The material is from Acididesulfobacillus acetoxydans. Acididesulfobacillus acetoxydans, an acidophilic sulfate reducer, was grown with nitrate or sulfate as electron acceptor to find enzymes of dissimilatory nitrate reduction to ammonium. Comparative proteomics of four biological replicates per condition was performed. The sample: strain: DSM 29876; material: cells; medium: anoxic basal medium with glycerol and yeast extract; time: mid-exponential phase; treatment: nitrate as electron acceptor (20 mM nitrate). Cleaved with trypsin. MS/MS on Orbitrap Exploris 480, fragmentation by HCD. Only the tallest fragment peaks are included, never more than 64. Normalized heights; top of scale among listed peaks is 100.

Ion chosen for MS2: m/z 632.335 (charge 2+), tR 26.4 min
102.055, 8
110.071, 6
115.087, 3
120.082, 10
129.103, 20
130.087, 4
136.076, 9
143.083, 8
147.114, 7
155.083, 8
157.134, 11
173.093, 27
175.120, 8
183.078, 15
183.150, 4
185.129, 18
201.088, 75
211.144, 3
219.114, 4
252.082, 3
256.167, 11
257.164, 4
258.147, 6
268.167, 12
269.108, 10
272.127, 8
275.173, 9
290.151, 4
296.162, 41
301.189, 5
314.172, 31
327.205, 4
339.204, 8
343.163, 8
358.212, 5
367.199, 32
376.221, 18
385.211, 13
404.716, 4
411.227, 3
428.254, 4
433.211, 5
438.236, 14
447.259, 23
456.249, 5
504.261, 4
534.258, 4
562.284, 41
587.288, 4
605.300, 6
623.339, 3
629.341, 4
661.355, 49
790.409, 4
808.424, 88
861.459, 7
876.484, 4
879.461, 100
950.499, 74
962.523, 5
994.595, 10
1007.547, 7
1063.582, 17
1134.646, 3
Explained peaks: 102.055 is a(1) | 115.087 is internal-AA-CO | 120.082 is F immonium | 129.103 is y(1)-H2O | 130.087 is y(1)-NH3 | 143.083 is internal-AA | 147.114 is y(1) | 157.134 is internal-AL-CO | 173.093 is a(2) | 183.078 is b(2)-H2O | 185.129 is internal-AL | 201.088 is b(2) | 219.114 is internal-AF | 256.167 is internal-ALA | 257.164 is y(2)-H2O | 258.147 is y(2)-NH3 | 275.173 is y(2) | 290.151 is internal-AAF | 296.162 is b(3)-H2O | 314.172 is b(3) | 327.205 is internal-ALAA | 358.212 is y(3)-H2O | 367.199 is b(4)-H2O | 376.221 is y(3) | 385.211 is b(4) | 404.716 is y(7)^2 | 428.254 is a(5) | 433.211 is internal-AFVD | 438.236 is b(5)-H2O | 447.259 is y(4) | 456.249 is b(5) | 562.284 is y(5) | 661.355 is y(6) | 790.409 is y(7)-H2O | 808.424 is y(7) | 879.461 is y(8) | 950.499 is y(9) | 1063.582 is y(10)
Ranked matches: {"EALAAFVDATQK": 0.99}
Modifications: none; Explained intensity: 84%; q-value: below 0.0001; Observed mass: 1262.655 Da